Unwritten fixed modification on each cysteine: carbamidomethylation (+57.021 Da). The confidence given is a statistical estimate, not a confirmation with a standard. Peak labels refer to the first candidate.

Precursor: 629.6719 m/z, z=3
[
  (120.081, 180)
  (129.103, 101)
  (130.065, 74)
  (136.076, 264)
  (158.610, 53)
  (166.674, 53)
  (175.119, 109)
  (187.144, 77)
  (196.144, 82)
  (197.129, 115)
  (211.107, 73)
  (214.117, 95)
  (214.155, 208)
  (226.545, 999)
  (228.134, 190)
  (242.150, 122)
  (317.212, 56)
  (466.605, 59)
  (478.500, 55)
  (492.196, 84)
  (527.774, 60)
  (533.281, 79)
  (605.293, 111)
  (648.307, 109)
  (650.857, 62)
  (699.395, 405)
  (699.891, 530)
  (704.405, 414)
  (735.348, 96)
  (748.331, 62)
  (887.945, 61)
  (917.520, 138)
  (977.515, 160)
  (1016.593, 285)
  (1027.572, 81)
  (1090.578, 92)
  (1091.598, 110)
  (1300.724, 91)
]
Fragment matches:
120.081	imm F
136.076	imm Y
175.119	y1
211.107	b2-NH3
228.134	b2
650.857	y11(2+)
699.395	y12(2+)
699.891	y12(2+)+i
977.515	y8
1090.578	y9
1300.724	y11
Proposed sequence: VQFDPPLLGYEEVKPR [0.90]
Explained intensity: 36% | Backbone bonds with an ion: 6 of 15 | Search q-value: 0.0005 | Residues the ladder does not order: V1-Q2, F3-D4, P6-L7, G9-P15

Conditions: Sampled organism(s): Fomitopsis pinicola. Digestion: trypsin. Acquisition instrument: Orbitrap Exploris 480.